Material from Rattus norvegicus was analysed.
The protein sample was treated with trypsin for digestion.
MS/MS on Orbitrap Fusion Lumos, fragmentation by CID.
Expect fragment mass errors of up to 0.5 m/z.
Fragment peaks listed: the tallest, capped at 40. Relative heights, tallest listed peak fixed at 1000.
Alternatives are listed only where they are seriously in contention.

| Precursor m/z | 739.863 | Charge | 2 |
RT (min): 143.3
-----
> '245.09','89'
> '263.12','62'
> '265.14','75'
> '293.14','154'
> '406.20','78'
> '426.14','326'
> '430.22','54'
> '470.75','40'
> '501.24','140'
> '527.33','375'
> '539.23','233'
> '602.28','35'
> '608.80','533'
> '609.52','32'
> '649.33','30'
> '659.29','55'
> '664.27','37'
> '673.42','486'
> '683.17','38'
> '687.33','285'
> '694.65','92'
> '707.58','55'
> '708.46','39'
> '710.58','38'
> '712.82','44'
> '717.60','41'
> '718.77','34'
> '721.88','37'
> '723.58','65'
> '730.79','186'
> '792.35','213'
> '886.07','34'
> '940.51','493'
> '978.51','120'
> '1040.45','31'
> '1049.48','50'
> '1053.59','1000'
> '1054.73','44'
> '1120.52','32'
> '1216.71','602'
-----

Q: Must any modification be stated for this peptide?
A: Yes, the peptide has a TMT 6/10/11-plex tag on the N-terminus.

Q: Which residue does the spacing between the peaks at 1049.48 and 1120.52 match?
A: Measured gap 71.04 versus residue mass 71.04: a match to alanine (A).

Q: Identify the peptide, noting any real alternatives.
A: [TMT6plex]-EAAGEGPVLYED
P(correct): 99%

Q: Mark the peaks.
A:
1053.59,b9
1216.71,b10
940.51,b8
426.14,y3
687.33,b5
539.23,y4
792.35,y7
730.79,p-H2O^2+
501.24,b3
978.51,y9
245.09,y2-H2O
263.12,y2
659.29,a5
430.22,b2
1049.48,y10
1054.73,b9 isotope
1120.52,y11

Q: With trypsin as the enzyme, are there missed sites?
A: No site was missed.

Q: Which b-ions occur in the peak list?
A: b2, b3, b5, b8, b9 and b10.